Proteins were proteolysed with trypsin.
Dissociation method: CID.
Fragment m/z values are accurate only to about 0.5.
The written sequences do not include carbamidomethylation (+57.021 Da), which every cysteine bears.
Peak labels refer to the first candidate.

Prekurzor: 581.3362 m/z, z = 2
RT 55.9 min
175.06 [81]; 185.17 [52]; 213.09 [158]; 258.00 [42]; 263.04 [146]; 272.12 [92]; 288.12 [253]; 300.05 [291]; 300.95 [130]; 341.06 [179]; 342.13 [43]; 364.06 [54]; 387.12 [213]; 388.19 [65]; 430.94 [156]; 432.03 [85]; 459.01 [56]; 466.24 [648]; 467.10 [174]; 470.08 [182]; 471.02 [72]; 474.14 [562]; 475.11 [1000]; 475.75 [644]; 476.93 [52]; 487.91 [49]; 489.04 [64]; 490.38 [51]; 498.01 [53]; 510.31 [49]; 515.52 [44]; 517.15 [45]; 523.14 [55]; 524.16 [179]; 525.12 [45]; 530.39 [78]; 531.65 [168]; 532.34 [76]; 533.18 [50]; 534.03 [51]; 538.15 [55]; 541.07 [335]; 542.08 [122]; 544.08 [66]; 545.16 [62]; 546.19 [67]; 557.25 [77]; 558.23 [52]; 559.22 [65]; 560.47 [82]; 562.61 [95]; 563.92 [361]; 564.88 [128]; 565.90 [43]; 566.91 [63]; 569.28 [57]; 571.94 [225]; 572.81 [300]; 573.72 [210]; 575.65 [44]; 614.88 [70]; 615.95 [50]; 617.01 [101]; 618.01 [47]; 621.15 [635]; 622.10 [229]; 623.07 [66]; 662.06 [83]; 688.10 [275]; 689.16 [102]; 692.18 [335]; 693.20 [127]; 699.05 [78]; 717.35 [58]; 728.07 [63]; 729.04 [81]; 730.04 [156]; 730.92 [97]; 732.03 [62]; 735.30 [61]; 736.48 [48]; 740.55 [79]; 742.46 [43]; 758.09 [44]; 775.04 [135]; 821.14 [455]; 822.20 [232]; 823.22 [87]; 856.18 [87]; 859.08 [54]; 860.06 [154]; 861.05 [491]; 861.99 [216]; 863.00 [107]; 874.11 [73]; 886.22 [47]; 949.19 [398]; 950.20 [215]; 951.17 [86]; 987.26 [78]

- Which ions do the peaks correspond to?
  175.06: y1 +R | 288.12: y2 +L | 387.12: y3 +V | 474.14: y4 +S | 621.15: y5 +F | 692.18: y6 +A | 821.14: y7 +E | 949.19: y8 +Q | 475.11: y8(2+) | 531.65: y9(2+) +L | 213.09: b2 +VL | 341.06: b3 +Q | 470.08: b4 +E | 541.07: b5 +A | 688.10: b6 +F | 775.04: b7 +S | 874.11: b8 +V | 987.26: b9 +L | 524.16: b5-NH3 | 758.09: b7-NH3 | 856.18: b8-H2O | 571.94: prec-H2O(2+) | 388.19: y3 isotope | 471.02: b4 isotope | 525.12: b5-NH3 isotope | 542.08: b5 isotope | 622.10: y5 isotope | 689.16: b6 isotope | 693.20: y6 isotope | 822.20: y7 isotope | 950.20: y8 isotope

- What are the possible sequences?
  VLQEAFSVLR
Conf.: 99%

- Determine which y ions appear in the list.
  y1, y2, y3, y4, y5, y6, y7, y8 and y9.

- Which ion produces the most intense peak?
  The m/z 475.11 peak is y8(2+), meaning the last 8 residues (QEAFSVLR), charge 2+.